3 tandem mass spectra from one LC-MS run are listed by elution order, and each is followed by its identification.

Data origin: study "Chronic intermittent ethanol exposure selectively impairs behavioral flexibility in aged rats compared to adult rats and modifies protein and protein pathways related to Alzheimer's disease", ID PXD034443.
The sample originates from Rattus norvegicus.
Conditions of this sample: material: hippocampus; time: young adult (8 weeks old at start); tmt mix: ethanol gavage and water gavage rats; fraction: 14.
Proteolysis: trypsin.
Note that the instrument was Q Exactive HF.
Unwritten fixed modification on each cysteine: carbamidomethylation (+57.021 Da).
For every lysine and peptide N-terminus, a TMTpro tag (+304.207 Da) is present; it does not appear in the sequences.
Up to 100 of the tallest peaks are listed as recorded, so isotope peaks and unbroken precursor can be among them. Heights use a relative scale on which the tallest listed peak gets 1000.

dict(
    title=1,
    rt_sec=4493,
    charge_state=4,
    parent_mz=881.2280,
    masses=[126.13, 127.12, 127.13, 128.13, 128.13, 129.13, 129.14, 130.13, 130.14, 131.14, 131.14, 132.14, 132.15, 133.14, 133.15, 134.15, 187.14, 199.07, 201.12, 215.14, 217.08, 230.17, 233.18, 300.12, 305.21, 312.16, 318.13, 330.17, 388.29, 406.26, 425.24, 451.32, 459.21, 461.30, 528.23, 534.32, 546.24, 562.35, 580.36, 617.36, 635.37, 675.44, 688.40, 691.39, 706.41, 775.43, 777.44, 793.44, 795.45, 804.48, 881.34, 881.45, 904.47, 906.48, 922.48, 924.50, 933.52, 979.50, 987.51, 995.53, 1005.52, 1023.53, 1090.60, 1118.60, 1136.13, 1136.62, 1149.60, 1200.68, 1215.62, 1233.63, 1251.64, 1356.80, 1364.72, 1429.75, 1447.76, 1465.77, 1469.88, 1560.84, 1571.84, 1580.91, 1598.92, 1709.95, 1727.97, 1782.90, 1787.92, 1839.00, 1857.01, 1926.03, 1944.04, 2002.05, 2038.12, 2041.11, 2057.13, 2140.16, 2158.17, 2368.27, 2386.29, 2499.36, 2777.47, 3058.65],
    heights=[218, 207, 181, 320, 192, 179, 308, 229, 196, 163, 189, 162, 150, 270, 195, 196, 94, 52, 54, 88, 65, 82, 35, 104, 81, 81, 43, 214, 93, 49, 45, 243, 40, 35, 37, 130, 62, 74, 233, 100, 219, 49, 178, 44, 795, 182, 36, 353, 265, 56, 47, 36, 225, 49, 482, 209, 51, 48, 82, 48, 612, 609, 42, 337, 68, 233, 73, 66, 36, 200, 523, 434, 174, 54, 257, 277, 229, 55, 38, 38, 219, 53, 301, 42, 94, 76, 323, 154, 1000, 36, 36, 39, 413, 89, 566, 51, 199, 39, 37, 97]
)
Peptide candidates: {"TQTASETLDITISEEEIKESQEK": 0.99}
Share of listed intensity explained: 92%; Precursor neutral mass: 3520.883 Da
Fragment matches:
1944.04 → y11
706.41 → b4
1005.52 → b7-H2O
1023.53 → b7
2158.17 → y13
1251.64 → b9
922.48 → b6
1356.80 → y6
2057.13 → y12
793.44 → b5
1118.60 → b8-H2O
1857.01 → y10
128.13 → tag reporter
129.14 → tag reporter
1727.97 → y9
1465.77 → b11
133.14 → tag reporter
795.45 → y4
1447.76 → b11-H2O
451.32 → y1
1136.62 → b8
580.36 → y2
1469.88 → y7
130.13 → tag reporter
904.47 → b6-H2O
635.37 → b3
1598.92 → y8
126.13 → tag reporter
330.17 → int TLD
924.50 → y5
127.12 → tag reporter
1233.63 → b9-H2O
2386.29 → y15
134.15 → tag reporter
130.14 → tag reporter
133.15 → tag reporter
128.13 → tag reporter
131.14 → tag reporter
775.43 → b5-H2O
127.13 → tag reporter
129.13 → tag reporter
688.40 → b4-H2O
1364.72 → b10
131.14 → tag reporter
132.14 → tag reporter
1926.03 → y11-H2O
132.15 → tag reporter
534.32 → b2
300.12 → int SET-H2O
617.36 → b3-H2O
187.14 → int TL-CO
2140.16 → y13-H2O
215.14 → int TL
305.21 → intact tag
312.16 → int TLD-H2O
1839.00 → y10-H2O
562.35 → y2-H2O
1136.13 → y14++
217.08 → int SE
804.48 → int EEIK
1560.84 → b12-H2O
201.12 → int IS
1709.95 → y9-H2O
199.07 → int SE-H2O
2368.27 → y15-H2O
675.44 → int EIK
406.26 → b1
906.48 → y5-H2O
995.53 → a7
691.39 → y3-NH3
318.13 → int SET
459.21 → int ETLD
2499.36 → y16
1580.91 → y8-H2O
777.44 → y4-H2O

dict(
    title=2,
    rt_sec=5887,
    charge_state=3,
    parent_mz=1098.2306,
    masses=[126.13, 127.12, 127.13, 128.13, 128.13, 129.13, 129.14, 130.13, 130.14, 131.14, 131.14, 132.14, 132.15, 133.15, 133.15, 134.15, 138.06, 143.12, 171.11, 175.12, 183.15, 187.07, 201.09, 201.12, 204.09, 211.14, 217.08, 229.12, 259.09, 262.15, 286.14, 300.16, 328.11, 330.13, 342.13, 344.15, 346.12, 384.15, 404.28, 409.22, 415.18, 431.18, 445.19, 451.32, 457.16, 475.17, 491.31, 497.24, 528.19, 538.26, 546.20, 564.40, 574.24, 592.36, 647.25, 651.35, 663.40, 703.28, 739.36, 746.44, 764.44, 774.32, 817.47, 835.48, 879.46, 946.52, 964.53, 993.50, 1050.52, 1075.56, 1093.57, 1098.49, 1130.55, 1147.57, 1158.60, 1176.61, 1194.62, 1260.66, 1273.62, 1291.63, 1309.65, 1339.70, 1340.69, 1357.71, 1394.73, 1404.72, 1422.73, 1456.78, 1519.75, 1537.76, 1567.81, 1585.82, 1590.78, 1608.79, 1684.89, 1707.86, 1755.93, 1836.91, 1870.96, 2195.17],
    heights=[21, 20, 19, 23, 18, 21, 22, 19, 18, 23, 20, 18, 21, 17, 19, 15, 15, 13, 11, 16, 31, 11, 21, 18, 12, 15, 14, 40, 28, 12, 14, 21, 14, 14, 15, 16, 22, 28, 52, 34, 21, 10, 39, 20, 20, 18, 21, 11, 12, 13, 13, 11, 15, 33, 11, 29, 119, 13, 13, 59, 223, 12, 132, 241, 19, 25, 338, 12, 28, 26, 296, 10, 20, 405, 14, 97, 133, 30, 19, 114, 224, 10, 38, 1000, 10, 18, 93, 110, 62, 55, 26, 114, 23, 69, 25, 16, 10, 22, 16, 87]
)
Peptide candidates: {"VSTATAEETDIDAVEVPLPGNDILEFSR": 0.99}
Share of listed intensity explained: 94%; Precursor neutral mass: 3291.670 Da
Fragment matches:
1357.71 → y12
1147.57 → y10
964.53 → b7
1093.57 → b8
835.48 → b6
1309.65 → b10
764.44 → b5
1194.62 → b9
817.47 → b6-H2O
663.40 → b4
1291.63 → b10-H2O
1585.82 → y14
1456.78 → y13
1176.61 → b9-H2O
1422.73 → b11
1608.79 → b13
1519.75 → b12-H2O
746.44 → b5-H2O
1537.76 → b12
404.28 → b1
229.12 → int DI
445.19 → int TDID
1340.69 → y12-NH3
409.22 → y3
592.36 → b3
183.15 → int PL-CO
1260.66 → y11
651.35 → y5
384.15 → int PGND
1050.52 → y9
259.09 → int EE
1075.56 → b8-H2O
1567.81 → y14-H2O
946.52 → b7-H2O
1684.89 → y15
1590.78 → b13-H2O
128.13 → tag reporter
131.14 → tag reporter
129.14 → tag reporter
1836.91 → b15
346.12 → int ETD
300.16 → int IDA
201.09 → int AE
491.31 → b2
415.18 → int DIDA
132.15 → tag reporter
126.13 → tag reporter
129.13 → tag reporter
1130.55 → y10-NH3
131.14 → tag reporter
127.12 → tag reporter
133.15 → tag reporter
130.13 → tag reporter
127.13 → tag reporter
879.46 → y7
475.17 → int EETD
201.12 → int DI-CO
128.13 → tag reporter
130.14 → tag reporter
132.14 → tag reporter
1404.72 → b11-H2O
133.15 → tag reporter
1707.86 → b14
1870.96 → y17
344.15 → int DID
175.12 → y1
134.15 → tag reporter
211.14 → int PL
330.13 → int AEE
328.11 → int ETD-H2O
286.14 → int DAV
217.08 → int TD
143.12 → int AV-CO
538.26 → y4
262.15 → y2
993.50 → y8
171.11 → int AV
497.24 → int PGNDI
187.07 → int DA
1755.93 → y16
431.18 → int TAEE
1339.70 → y12-H2O
1394.73 → a11

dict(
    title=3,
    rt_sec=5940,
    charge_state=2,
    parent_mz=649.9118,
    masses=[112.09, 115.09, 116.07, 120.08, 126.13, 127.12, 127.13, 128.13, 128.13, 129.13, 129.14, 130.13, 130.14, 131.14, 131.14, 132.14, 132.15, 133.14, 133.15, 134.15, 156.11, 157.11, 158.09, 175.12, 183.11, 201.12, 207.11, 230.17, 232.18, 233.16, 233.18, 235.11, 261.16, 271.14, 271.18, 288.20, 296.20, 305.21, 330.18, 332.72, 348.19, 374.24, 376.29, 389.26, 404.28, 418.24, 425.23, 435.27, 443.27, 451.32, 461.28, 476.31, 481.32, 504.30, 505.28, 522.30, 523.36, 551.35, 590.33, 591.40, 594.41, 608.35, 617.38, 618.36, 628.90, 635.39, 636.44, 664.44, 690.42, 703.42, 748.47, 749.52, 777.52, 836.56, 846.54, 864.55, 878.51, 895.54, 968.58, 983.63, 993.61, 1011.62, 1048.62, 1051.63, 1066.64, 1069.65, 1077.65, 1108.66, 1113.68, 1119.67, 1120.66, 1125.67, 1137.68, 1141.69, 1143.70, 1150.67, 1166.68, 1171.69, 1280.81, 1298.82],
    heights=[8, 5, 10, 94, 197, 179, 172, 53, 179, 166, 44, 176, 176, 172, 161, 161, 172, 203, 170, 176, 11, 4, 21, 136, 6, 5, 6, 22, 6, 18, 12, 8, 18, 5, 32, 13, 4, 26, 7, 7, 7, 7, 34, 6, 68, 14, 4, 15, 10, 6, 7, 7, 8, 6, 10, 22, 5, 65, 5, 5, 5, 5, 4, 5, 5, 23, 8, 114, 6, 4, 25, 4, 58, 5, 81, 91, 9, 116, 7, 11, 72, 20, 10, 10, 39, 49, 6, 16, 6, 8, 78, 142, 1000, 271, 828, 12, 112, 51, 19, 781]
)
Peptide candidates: {"VFLLSFIR": 0.99}
Share of listed intensity explained: 61%; Precursor neutral mass: 1297.809 Da
Fragment matches:
1298.82 → prec
133.14 → tag reporter
126.13 → tag reporter
127.12 → tag reporter
128.13 → tag reporter
130.14 → tag reporter
130.13 → tag reporter
134.15 → tag reporter
132.15 → tag reporter
127.13 → tag reporter
131.14 → tag reporter
133.15 → tag reporter
129.13 → tag reporter
131.14 → tag reporter
132.14 → tag reporter
175.12 → y1
895.54 → y7
664.44 → b3
120.08 → F immonium
864.55 → b5
846.54 → b5-H2O
993.61 → b6-H2O
404.28 → b1
551.35 → b2
777.52 → b4
128.13 → tag reporter
129.14 → tag reporter
376.29 → a1
271.18 → y2-NH3
305.21 → intact tag
748.47 → y6
635.39 → y5
522.30 → y4
158.09 → y1-NH3
1011.62 → b6
435.27 → y3
418.24 → y3-NH3
288.20 → y2
983.63 → a6
505.28 → y4-NH3
878.51 → y7-NH3
636.44 → a3
112.09 → R-NH3 immonium
461.28 → int FLLS
348.19 → int LSF
374.24 → int FLL
330.18 → int LSF-H2O
504.30 → y4-H2O
618.36 → y5-NH3
523.36 → a2
836.56 → a5
617.38 → y5-H2O
157.11 → y1-H2O
749.52 → a4